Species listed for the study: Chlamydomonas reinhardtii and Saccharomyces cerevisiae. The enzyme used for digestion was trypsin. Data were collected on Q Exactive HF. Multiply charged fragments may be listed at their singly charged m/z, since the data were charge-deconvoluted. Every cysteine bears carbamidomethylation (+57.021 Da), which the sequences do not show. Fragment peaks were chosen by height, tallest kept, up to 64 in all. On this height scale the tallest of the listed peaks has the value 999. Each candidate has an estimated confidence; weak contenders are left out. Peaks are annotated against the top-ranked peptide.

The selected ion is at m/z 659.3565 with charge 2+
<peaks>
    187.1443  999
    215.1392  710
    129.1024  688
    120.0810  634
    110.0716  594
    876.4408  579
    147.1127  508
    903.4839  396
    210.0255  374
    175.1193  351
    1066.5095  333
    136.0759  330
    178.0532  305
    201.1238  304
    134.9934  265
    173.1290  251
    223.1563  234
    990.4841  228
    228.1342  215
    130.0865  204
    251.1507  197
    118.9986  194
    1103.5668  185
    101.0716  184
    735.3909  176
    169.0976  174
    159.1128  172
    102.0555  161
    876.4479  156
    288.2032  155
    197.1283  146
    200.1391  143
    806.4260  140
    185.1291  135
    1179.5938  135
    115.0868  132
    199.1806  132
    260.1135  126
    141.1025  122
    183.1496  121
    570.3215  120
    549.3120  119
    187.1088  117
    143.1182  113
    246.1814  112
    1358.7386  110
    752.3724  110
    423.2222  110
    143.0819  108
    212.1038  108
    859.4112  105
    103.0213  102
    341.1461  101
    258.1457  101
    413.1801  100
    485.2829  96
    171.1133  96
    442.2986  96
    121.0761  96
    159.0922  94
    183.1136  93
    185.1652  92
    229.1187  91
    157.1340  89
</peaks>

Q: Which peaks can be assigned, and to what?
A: 102.0555 imm. E, 120.0810 imm. F, 129.1024 y1-H2O, 130.0865 y1-NH3, 147.1127 y1, 187.1443 a2, 197.1283 b2-H2O, 215.1392 b2, 258.1457 y2-H2O, 341.1461 internal PNE, 423.2222 y3, 859.4112 y7-NH3, 876.4479 y7, 990.4841 y8, 1103.5668 y9

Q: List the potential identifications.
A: TLLNPNEIFEK (near certain)

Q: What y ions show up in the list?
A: y1, y3, y7, y8 and y9.

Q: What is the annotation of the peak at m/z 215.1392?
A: For m/z 215.1392, the assignment is b2: the first 2 residues (TL), charge 1+.

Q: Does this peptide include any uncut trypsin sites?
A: It has none.